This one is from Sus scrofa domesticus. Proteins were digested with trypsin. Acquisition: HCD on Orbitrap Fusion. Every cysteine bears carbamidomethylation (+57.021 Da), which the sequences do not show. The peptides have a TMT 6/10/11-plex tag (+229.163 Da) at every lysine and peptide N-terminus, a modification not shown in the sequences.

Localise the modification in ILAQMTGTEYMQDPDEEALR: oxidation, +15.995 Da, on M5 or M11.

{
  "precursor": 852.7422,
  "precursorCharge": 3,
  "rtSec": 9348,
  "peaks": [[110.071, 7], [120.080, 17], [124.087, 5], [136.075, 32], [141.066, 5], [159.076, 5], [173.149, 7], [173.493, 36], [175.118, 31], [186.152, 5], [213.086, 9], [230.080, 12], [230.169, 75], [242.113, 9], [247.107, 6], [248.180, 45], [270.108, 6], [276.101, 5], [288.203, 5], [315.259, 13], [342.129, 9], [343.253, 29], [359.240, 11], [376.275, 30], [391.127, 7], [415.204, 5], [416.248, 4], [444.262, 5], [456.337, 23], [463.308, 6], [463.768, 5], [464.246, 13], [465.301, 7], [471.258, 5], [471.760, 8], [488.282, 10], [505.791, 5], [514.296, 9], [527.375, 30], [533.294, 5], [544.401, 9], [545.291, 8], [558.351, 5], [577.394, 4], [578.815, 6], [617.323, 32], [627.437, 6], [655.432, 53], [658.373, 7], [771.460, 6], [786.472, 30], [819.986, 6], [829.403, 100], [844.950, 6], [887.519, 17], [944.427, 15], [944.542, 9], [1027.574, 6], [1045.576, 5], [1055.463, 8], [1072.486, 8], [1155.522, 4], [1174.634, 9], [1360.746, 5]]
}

The modified residue is M11: ILAQMTGTEYM(ox)QDPDEEALR. The site that agrees with b5 at 786.472, b6 at 887.519 and b9 at 1174.634 is M11 and not M5.

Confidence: 0.99
What each peak is: 175.12 [y1], 288.20 [y2], 359.24 [y3], 488.28 [y4], 617.32 [y5], 829.40 [y7], 415.20 [y7(2+)], 944.43 [y8], 1072.49 [y9], 343.25 [b1], 456.34 [b2], 527.38 [b3], 655.43 [b4], 786.47 [b5], 887.52 [b6], 944.54 [b7], 1174.63 [b9], 471.26 [y4-NH3], 1055.46 [y9-NH3], 1155.52 [y10-CH4SO], 1027.57 [b8-H2O], 315.26 [a1], 627.44 [a4], 141.07 [internal TG-H2O], 159.08 [internal TG], 213.09 [internal DP], 276.10 [internal M(ox)Q], 342.13 [internal PDE], 391.13 [internal M(ox)QD], 136.08 [imm Y], 230.17 [cleaved tag]